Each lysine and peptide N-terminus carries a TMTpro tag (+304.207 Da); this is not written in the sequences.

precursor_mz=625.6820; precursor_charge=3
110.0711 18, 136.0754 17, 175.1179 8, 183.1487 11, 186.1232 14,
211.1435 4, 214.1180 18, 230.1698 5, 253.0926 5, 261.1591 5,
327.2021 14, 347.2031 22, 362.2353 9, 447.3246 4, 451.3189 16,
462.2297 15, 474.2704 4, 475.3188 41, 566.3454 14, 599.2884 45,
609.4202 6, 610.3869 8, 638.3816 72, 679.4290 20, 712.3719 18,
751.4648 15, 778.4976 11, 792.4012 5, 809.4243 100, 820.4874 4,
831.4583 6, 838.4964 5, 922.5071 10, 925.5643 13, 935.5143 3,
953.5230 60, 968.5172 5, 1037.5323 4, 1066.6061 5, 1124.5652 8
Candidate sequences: {"GLYLSDIPLHDATR": "secure"}
Molecular formula: C78[13C]7H136N20[15N]2O25
Calculated mass: 1874.0223 Da
Precursor mass error: +1.0 ppm
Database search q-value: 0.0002
Protein: Guanylate cyclase soluble subunit beta-1 (Gucy1b1, O54865)
Position in protein: 337-350
Observed mass: 1874.024 Da
Stretches of unproven order: A12-T13
Assignments: 175.12 = y1, 347.20 = y3, 462.23 = y4, 599.29 = y5, 712.37 = y6, 809.42 = y7, 922.51 = y8, 1037.53 = y9, 1124.57 = y10, 362.24 = b1, 475.32 = b2, 638.38 = b3, 751.46 = b4, 838.50 = b5, 953.52 = b6, 1066.61 = b7, 792.40 = y7-NH3, 820.49 = b5-H2O, 935.51 = b6-H2O, 447.32 = a2, 610.39 = a3, 183.15 = internal IP-CO, 211.14 = internal IP, 253.09 = internal HD, 110.07 = H immonium, 136.08 = Y immonium

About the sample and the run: In terms of species, the sample is from Mus musculus. Sample details: strain: C57BL/6J; genotype: wild type; mixed in run: ages 6, 15, 24 and 30 months. Enzymatic digestion was performed using trypsin. Recorded on Orbitrap Fusion Lumos.